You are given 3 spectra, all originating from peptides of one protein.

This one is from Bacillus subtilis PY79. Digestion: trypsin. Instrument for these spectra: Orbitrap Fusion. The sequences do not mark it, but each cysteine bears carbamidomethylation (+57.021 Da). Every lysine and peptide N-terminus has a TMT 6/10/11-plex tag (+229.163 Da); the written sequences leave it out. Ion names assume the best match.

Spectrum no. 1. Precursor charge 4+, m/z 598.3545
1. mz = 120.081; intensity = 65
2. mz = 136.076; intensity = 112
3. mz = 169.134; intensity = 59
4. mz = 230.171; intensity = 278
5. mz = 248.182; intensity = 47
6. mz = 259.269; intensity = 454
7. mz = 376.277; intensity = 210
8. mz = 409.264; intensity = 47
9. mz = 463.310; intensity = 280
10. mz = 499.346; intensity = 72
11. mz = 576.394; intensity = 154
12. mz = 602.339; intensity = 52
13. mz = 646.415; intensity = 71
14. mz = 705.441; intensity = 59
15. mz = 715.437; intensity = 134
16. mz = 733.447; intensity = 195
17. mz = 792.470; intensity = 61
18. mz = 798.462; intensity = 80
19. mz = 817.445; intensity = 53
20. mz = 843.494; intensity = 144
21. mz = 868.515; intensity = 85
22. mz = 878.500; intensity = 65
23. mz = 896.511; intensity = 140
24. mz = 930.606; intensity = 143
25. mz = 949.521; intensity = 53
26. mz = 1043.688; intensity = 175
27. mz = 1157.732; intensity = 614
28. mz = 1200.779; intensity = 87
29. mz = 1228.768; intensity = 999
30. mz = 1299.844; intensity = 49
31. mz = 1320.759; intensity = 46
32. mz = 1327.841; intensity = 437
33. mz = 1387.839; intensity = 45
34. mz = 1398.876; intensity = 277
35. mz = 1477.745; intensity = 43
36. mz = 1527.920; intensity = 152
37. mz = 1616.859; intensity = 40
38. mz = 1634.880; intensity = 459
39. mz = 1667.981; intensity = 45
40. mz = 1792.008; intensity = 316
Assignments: y1 +K 376.277 | y2 +S 463.310 | y3 +L 576.394 | y4 +E 705.441 | y5 +S 792.470 | b3(2+) +KTE 409.264 | b4 +L 930.606 | b5 +I 1043.688 | b6 +N 1157.732 | b7 +A 1228.768 | b8 +V 1327.841 | b9 +A 1398.876 | b10 +E 1527.920 | b12(2+) +AS 843.494 | b12-H2O 1667.981 | a7 1200.779 | a8 1299.844 | tag ion 230.171
Possible sequences: {"KTELINAVAEASELSK": "99%"}

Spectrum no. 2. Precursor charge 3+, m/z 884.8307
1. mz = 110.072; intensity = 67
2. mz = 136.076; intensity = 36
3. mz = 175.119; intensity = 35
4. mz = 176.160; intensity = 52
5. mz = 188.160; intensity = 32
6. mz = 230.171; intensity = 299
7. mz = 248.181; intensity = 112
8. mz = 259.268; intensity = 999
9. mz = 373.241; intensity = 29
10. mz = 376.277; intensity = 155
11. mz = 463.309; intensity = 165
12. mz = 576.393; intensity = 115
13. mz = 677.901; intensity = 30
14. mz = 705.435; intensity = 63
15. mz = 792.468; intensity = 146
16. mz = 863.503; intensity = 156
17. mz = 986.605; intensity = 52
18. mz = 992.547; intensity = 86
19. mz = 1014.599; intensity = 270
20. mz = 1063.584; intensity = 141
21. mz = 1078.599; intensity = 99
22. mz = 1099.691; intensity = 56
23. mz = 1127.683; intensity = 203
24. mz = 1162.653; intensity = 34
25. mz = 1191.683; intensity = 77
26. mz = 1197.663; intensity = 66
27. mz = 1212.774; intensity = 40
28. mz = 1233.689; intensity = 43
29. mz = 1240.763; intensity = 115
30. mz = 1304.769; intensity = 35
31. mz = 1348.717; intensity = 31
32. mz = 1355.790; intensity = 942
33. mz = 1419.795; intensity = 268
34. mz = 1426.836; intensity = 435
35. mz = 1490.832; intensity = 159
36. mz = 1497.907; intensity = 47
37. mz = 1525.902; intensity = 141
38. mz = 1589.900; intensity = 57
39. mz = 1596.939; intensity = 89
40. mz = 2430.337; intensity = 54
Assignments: y1 +K 376.277 | y2 +S 463.309 | y3 +L 576.393 | y4 +E 705.435 | y5 +S 792.468 | y6 +A 863.503 | y7 +E 992.547 | y8 +A 1063.584 | y9 +V 1162.653 | y10 +A 1233.689 | y11 +N[Deamidated] 1348.717 | b5 1078.599 | b6 +L 1191.683 | b7 +I 1304.769 | b8 +N[Deamidated] 1419.795 | b9 +A 1490.832 | b10 +V 1589.900 | b5-CH4SO 1014.599 | b6-CH4SO 1127.683 | b7-CH4SO 1240.763 | b8-CH4SO 1355.790 | b9-CH4SO 1426.836 | b10-CH4SO 1525.902 | b11-CH4SO 1596.939 | tag ion 230.171
Possible sequences: {"M[Oxidation]NKTELIN[Deamidated]AVAEASELSK": "99%"}

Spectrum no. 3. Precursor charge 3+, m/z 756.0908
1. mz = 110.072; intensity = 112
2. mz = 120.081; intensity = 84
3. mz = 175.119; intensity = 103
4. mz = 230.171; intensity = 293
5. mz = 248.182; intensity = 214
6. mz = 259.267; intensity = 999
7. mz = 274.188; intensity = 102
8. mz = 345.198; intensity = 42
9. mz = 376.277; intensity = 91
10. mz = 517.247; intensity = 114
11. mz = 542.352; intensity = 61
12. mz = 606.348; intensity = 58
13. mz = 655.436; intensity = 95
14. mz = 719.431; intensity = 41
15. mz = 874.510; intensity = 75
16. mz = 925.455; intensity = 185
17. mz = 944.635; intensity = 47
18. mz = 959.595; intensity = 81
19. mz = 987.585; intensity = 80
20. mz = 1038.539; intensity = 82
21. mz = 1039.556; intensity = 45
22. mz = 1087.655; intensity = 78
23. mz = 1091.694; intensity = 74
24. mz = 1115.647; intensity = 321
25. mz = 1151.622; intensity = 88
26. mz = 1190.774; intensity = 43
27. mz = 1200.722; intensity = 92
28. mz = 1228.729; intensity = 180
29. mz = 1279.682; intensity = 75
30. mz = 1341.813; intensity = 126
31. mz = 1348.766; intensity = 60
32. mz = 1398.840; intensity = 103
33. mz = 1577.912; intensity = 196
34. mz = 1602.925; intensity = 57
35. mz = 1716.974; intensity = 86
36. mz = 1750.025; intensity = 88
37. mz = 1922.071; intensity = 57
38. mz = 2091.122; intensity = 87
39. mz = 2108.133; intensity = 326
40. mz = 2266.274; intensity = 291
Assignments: y1 +R 175.119 | y2 +V 274.188 | y8 925.455 | y9 +I 1038.539 | y10 +L 1151.622 | y11 +Q 1279.682 | y13 +KI 1750.025 | y15 +GD 1922.071 | b1 +N[Deamidated] 345.198 | b3 +GD 517.247 | b4 +K 874.510 | b5 +I 987.585 | b6 +Q 1115.647 | b7 +L 1228.729 | b8 +I 1341.813 | b9 +G 1398.840 | b11 +FG 1602.925 | b12 +N 1716.974 | a5 959.595 | a6 1087.655 | parent 2266.274 | imm. F 120.081 | tag ion 230.171
Possible sequences: {"N[Deamidated]GDKIQLIGFGNFEVR": "99%"}

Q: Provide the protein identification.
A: DNA-binding protein HU 1 (hbs, P08821).

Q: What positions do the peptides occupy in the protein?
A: MNKTELINAVAEASELSK (1-18), KTELINAVAEASELSK (3-18), NGDKIQLIGFGNFEVR (38-53).

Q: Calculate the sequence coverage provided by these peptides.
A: The peptides cover 34 of the 92 residues, i.e. 37%.